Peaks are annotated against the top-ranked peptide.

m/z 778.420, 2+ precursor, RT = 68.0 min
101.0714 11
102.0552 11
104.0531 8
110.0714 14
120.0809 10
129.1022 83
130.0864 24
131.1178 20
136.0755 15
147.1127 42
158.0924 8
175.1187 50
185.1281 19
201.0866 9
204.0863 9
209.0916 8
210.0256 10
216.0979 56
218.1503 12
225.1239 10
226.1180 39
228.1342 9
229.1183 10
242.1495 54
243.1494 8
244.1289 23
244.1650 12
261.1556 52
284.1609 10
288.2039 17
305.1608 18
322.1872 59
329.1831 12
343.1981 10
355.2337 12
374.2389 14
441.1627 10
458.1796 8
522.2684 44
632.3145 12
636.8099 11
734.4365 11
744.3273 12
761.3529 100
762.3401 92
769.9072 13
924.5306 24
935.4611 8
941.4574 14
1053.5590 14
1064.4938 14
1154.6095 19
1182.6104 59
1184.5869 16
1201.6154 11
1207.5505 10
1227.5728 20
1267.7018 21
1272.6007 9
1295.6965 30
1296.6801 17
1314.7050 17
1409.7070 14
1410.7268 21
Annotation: y1 147.1127, y2 261.1556, y3 374.2389, y10 1201.6154, y11 1314.7050, b2 242.1495, b3 355.2337, b8 924.5306, b9 1053.5590, b10 1182.6104, b11 1295.6965, y1-H2O 129.1022, y1-NH3 130.0864, y2-NH3 244.1289, y10-NH3 1184.5869, y11-H2O 1296.6801, b2-NH3 225.1239, a10 1154.6095, a11 1267.7018, p-NH3(2+) 769.9072, Imm-Q 101.0714, Imm-E 102.0552
First choice: LQLAIRNDEELNK
Reliability: 0.99
Modifications: none; Elemental formula: C66H114N20O23; Intensity explained: 40%; Cleavages seen: 7 of 12; Neutral mass: 1554.825 Da; Residues whose order the peaks leave open: L1-Q2, A4-D8

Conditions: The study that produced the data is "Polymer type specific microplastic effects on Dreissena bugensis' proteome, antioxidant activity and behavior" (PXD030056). The analysed material came from Dreissena rostriformis bugensis. Enzymatic digestion was performed using trypsin. The instrument was Q Exactive HF-X.